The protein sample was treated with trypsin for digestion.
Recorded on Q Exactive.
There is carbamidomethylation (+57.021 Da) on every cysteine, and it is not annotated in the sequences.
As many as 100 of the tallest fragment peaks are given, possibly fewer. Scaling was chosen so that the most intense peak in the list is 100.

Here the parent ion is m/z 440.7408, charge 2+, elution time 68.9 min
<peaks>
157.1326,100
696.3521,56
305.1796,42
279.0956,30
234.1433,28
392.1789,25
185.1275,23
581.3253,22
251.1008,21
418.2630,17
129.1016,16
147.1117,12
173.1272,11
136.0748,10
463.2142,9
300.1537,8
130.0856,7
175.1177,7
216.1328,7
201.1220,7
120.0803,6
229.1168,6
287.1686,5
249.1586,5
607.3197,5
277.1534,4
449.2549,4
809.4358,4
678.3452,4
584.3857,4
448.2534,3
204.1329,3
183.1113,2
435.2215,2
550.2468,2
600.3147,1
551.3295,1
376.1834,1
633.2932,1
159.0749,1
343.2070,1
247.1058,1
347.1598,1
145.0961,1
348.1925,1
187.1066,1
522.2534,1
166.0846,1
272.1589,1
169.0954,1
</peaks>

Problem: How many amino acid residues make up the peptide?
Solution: 8 amino acid residues.

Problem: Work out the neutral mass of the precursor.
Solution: 879.467 Da. Working: subtract the proton mass 1.00728 from the m/z, then multiply by 2.

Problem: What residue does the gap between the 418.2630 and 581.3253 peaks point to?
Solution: Subtraction gives 163.0623, which matches the residue mass of tyrosine (Y) (163.0633).

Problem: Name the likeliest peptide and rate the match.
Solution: ALDYIASK - almost certain

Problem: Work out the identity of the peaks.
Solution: 129.1016 [y1-H2O]; 130.0856 [y1-NH3]; 136.0748 [immonium Y]; 147.1117 [y1]; 157.1326 [a2]; 159.0749 [int AS]; 185.1275 [b2]; 201.1220 [y4-NH3(2+)]; 216.1328 [y2-H2O]; 229.1168 [int LD]; 234.1433 [y2]; 249.1586 [int YI-CO]; 251.1008 [int DY-CO]; 272.1589 [a3]; 277.1534 [int YI]; 279.0956 [int DY]; 287.1686 [y3-H2O]; 300.1537 [b3]; 305.1796 [y3]; 348.1925 [int YIA]; 392.1789 [int LDY]; 418.2630 [y4]; 435.2215 [a4]; 463.2142 [b4]; 581.3253 [y5]; 678.3452 [y6-H2O]; 696.3521 [y6]; 809.4358 [y7]

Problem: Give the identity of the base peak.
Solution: The signal at m/z 157.1326 corresponds to a2, namely the first 2 residues (AL), charge 1+, minus CO.